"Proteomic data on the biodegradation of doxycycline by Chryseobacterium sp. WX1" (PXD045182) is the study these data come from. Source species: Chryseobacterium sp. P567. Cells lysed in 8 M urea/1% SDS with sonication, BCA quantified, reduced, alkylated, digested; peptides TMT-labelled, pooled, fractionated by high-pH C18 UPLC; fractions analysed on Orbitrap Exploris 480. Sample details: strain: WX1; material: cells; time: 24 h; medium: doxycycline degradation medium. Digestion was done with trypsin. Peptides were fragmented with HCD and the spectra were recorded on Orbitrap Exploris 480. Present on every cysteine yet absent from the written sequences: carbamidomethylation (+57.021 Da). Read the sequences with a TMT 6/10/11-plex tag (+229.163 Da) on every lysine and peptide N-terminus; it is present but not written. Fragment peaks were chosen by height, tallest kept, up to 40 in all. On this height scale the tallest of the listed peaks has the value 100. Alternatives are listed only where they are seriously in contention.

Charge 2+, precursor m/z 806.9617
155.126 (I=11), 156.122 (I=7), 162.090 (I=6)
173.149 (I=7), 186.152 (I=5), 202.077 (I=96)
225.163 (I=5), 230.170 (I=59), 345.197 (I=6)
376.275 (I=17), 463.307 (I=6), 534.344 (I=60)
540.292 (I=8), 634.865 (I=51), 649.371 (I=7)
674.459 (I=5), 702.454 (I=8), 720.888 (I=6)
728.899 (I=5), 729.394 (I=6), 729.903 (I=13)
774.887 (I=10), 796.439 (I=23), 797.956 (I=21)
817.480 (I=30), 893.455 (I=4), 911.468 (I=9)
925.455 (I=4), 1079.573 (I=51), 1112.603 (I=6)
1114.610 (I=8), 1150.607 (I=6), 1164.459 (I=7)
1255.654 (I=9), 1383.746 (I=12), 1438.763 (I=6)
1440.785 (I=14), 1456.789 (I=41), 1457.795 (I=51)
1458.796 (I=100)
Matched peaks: 376.275 (y1); 463.307 (y2); 534.344 (y3); 649.371 (y4); 796.439 (y5); 911.468 (y6); 634.865 (y7^2); 345.197 (b1); 702.454 (b2); 817.480 (b3); 1079.573 (b5); 540.292 (b5^2); 1150.607 (b6); 893.455 (y6-H2O); 674.459 (a2); 797.956 (precursor-H2O^2); 230.170 (whole tag)
Putative peptide: DKDFDASK, 99%
Modifications: only the fixed ones | Elemental formula: C63[13C]12H120N13[15N]3O22 | Mass error: +0.7 ppm | Matched intensity: 46% | Cleavages seen: 7 of 7 | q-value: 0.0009